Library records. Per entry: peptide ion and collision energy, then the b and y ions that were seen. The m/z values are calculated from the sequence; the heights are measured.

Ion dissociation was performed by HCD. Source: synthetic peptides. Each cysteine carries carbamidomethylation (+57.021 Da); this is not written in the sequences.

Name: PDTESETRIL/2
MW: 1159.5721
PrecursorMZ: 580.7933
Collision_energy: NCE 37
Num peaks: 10
132.102 29 y1+
213.087 72 b2+
314.135 26 b3+
458.704 8 b8++
502.335 42 y4+
631.377 18 y5+
718.409 70 y6+
847.452 37 y7+
948.500 100 y8+
1063.527 93 y9+

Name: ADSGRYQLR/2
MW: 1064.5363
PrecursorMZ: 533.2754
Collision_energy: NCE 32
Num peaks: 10
175.119 15 y1+
187.071 4 b2+
288.203 2 y2+
416.262 2 y3+
440.243 100 y7++
487.226 2 b5+
497.757 2 y8++
579.325 5 y4+
778.348 4 b7+
891.432 5 b8+

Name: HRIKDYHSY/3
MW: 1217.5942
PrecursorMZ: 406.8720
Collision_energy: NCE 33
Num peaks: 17
147.587 15 b2++
182.081 69 y1+
204.129 1 b3++
268.177 19 b4++
269.113 36 y2+
294.167 30 b2+
325.690 16 b5++
406.172 9 y3+
407.222 11 b6++
475.751 100 b7++
519.267 24 b8++
535.346 8 b4+
541.275 4 y8++
569.235 2 y4+
650.373 43 b5+
684.262 2 y5+
813.437 16 b6+

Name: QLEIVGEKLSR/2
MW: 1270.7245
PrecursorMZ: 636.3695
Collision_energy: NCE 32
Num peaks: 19
175.119 8 y1+
242.150 24 b2+
262.151 6 y2+
345.201 4 y6++
371.193 28 b3+
375.235 7 y3+
394.735 12 y7++
451.277 9 y8++
484.277 6 b4+
503.330 18 y4+
515.798 11 y9++
572.340 6 y10++
583.345 2 b5+
632.373 9 y5+
689.394 100 y6+
788.462 80 y7+
901.547 37 y8+
1030.589 58 y9+
1143.673 4 y10+

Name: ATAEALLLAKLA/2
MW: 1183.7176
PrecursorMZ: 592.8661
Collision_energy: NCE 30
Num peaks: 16
173.092 92 b2+
203.139 79 y2+
244.129 10 b3+
331.234 100 y3+
373.172 53 b4+
402.271 92 y4+
444.209 44 b5+
515.355 89 y5+
557.293 66 b6+
628.439 99 y6+
741.523 61 y7+
783.461 54 b8+
812.560 66 y8+
854.498 42 b9+
941.603 54 y9+
1012.640 64 y10+

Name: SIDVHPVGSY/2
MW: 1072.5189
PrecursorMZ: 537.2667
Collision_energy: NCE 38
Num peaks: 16
182.081 79 y1+
201.123 31 b2+
269.113 19 y2+
316.150 19 b3+
326.135 9 y3+
415.219 5 b4+
425.203 7 y4+
522.256 100 y5+
552.278 32 b5+
649.330 7 b6+
659.315 16 y6+
748.399 4 b7+
758.383 5 y7+
805.420 6 b8+
873.410 37 y8+
892.452 3 b9+

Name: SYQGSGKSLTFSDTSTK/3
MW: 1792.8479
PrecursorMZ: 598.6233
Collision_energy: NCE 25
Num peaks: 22
251.103 25 b2+
379.161 10 b3+
393.187 8 y7++
436.240 4 y4+
443.711 5 y8++
454.727 1 b9++
505.251 4 b10++
523.215 1 b5+
551.267 5 y5+
578.785 1 b11++
636.328 5 y12++
638.299 21 y6+
679.844 9 y13++
708.354 100 y14++
772.384 78 y15++
785.368 19 y7+
795.363 3 b8+
886.415 17 y8+
908.447 5 b9+
999.499 1 y9+
1009.495 5 b10+
1086.531 3 y10+

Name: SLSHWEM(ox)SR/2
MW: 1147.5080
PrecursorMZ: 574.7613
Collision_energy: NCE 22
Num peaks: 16
175.119 1 y1+
201.123 9 b2+
262.151 2 y2+
288.155 5 b3+
409.186 5 y3+
425.214 18 b4+
431.187 48 y6++
474.703 100 y7++
531.245 6 y8++
538.229 21 y4+
611.294 12 b5+
724.308 33 y5+
740.336 4 b6+
861.367 10 y6+
887.372 3 b7+
948.399 15 y7+

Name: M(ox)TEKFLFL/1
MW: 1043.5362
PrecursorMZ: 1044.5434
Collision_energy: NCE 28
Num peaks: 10
249.090 39 b2+
279.170 4 y2+
378.133 25 b3+
506.228 30 b4+
653.296 85 b5+
667.418 27 y5+
766.380 100 b6+
796.460 10 y6+
897.508 4 y7+
913.449 63 b7+

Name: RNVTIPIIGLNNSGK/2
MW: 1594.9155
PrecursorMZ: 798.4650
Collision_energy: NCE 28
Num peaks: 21
147.113 14 y1+
204.134 22 y2+
271.151 5 b2+
291.166 26 y3+
405.209 17 y4+
471.267 9 b4+
519.252 23 y5+
584.352 100 b5+
632.336 6 y6+
689.358 46 y7+
794.488 37 b7+
802.442 25 y8+
907.572 54 b8+
964.594 14 b9+
1012.579 77 y10+
1077.678 26 b10+
1191.721 12 b11+
1305.764 10 b12+
1392.796 11 b13+
1439.822 6 y14+
1449.817 7 b14+

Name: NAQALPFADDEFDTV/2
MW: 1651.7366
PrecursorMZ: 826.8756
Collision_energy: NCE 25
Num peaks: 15
118.086 3 y1+
186.087 2 b2+
219.134 33 y2+
314.146 28 b3+
334.161 5 y3+
385.183 80 b4+
481.229 39 y4+
498.267 70 b5+
742.388 8 b7+
813.425 6 b8+
1155.484 100 y10+
1172.522 8 b11+
1268.568 5 y11+
1319.590 4 b12+
1434.617 6 b13+

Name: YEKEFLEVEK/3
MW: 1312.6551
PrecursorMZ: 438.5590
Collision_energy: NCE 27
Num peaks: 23
147.113 39 y1+
188.116 3 y3++
211.108 7 b3++
252.637 1 y4++
275.629 2 b4++
276.155 36 y2+
293.113 18 b2+
309.179 10 y5++
349.163 8 b5++
375.224 58 y3+
405.705 5 b6++
421.208 5 b3+
470.227 5 b7++
504.266 100 y4+
511.282 40 y8++
550.251 15 b4+
575.803 27 y9++
617.350 27 y5+
697.319 30 b5+
764.419 12 y6+
810.403 6 b6+
893.461 17 y7+
939.446 4 b7+

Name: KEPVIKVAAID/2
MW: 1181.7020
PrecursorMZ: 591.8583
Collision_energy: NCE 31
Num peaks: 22
134.045 7 y1+
247.129 22 y2+
258.145 36 b2+
318.166 3 y3+
355.198 1 b3+
433.279 3 b8++
454.266 9 b4+
463.289 67 y9++
468.797 9 b9++
488.271 3 y5+
525.340 15 b10++
527.811 1 y10++
567.350 19 b5+
616.366 16 y6+
695.445 9 b6+
729.451 19 y7+
794.513 4 b7+
828.519 6 y8+
865.551 6 b8+
925.572 100 y9+
936.588 15 b9+
1054.614 12 y10+

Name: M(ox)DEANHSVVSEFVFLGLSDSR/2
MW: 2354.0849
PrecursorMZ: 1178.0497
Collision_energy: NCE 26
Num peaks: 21
175.119 12 y1+
262.151 100 y2+
464.210 32 y4+
634.315 43 y6+
714.251 60 b6+
747.400 19 y7+
801.283 17 b7+
889.957 17 y16++
894.468 63 y8+
900.352 47 b8+
993.536 18 y9+
999.420 57 b9+
1047.019 43 y19++
1269.647 34 y11+
1356.679 88 y12+
1455.748 84 y13+
1461.631 15 b13+
1554.816 34 y14+
1608.700 16 b14+
1641.848 71 y15+
1778.907 12 y16+